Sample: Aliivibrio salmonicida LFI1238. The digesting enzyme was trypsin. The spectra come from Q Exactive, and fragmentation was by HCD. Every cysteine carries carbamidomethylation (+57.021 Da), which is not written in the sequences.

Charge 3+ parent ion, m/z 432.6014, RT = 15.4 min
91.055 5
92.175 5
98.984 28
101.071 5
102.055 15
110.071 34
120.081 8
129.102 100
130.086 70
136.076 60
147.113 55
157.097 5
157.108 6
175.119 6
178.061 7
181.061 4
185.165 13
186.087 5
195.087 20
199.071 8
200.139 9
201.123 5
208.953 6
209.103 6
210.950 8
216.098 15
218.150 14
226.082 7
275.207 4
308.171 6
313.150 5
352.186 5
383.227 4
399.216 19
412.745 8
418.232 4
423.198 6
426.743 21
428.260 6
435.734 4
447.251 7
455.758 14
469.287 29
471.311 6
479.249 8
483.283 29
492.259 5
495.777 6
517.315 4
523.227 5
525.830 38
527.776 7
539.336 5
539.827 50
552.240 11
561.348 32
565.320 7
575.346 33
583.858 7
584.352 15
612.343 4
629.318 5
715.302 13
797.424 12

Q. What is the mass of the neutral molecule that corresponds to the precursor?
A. The value is 1294.782 Da, the product of (m/z − 1.00728) and 3.

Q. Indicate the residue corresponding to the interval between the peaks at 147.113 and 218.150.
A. Peak-to-peak difference 71.037; matches alanine (A), residue mass 71.037.

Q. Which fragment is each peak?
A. 147.113 (y1); 218.150 (y2); 383.227 (b6 2+); 426.743 (b7 2+); 483.283 (b8 2+); 539.827 (b9 2+); 575.346 (b10 2+); 129.102 (y1-H2O); 130.086 (y1-NH3); 200.139 (y2-H2O); 201.123 (y2-NH3); 561.348 (y10-H2O 2+); 418.232 (b7-NH3 2+); 101.071 (imm. Q)

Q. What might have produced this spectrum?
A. RQLRPNSLLAK, 99%